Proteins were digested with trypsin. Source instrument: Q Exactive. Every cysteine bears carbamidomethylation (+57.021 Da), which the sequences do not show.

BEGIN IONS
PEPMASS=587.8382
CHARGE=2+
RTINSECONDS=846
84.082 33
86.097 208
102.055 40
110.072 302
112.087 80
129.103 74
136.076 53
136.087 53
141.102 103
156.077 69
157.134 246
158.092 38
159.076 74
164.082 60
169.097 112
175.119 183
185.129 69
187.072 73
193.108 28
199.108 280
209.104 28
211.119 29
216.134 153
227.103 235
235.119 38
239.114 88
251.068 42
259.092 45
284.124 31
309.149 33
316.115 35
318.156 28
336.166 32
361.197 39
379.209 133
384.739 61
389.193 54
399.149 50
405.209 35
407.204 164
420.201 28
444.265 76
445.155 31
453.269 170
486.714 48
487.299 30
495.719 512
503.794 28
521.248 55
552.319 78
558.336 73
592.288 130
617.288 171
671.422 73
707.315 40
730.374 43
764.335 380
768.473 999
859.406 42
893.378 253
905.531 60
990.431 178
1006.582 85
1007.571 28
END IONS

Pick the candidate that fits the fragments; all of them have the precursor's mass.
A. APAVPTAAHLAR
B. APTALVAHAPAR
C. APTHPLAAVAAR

Select C (APTHPLAAVAAR). b and y ions that find a matching peak: 5 for A, 7 for B and 13 for C.

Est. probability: 99%
Matched peaks: 768.473 (y8); 110.072 (H immonium); 86.097 (L/I immonium); 175.119 (y1); 453.269 (y9 2+); 407.204 (b4); 379.209 (a4); 169.097 (b2); 141.102 (a2); 1006.582 (y10); 112.087 (R-NH3 immonium); 552.319 (y11 2+); 558.336 (y6); 671.422 (y7); 384.739 (y8 2+); 905.531 (y9); 389.193 (b4-H2O); 158.092 (y1-NH3); 336.166 (PTH internal); 487.299 (y5); 318.156 (PTH-H2O internal); 503.794 (y10 2+)
Likely co-fragmented peptide: ALPEGDATMNR (2+, m/z 587.78): 185.129 (b2); 420.201 (y3); 521.248 (y4); 592.288 (y5); 707.315 (y6); 764.335 (y7); 893.378 (y8); 990.431 (y9)